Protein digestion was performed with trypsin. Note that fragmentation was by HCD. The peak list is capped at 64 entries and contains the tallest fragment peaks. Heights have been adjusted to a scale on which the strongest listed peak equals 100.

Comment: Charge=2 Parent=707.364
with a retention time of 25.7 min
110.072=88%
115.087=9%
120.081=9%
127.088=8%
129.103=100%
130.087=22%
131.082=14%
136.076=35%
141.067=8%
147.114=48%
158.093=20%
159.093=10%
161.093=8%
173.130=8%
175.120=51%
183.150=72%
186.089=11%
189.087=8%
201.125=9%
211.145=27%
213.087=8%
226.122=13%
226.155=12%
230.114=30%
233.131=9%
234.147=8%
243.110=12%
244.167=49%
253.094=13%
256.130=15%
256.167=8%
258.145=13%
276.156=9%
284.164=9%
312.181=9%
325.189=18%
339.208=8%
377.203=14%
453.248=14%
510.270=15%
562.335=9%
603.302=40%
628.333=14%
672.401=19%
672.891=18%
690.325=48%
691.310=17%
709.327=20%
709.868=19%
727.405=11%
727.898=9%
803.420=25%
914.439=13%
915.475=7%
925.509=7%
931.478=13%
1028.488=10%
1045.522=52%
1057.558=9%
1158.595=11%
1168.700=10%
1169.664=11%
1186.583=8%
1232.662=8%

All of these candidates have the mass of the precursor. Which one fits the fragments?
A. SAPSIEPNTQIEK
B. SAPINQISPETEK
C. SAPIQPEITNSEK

(B)

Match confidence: 99%
Annotation: 129.103 is y1-H2O+, 1045.522 is y9+, 147.114 is y1+, 603.302 is y5+, 803.420 is y7+, 130.087 is y1-NH3+, 325.189 is int(PIN), 256.130 is b3+, 453.248 is int(PINQ), 131.082 is a2+, 377.203 is y3+, 628.333 is y11++, 931.478 is y8+, 258.145 is y2-H2O+, 1028.488 is y9-NH3+, 276.156 is y2+, 141.067 is b2-H2O+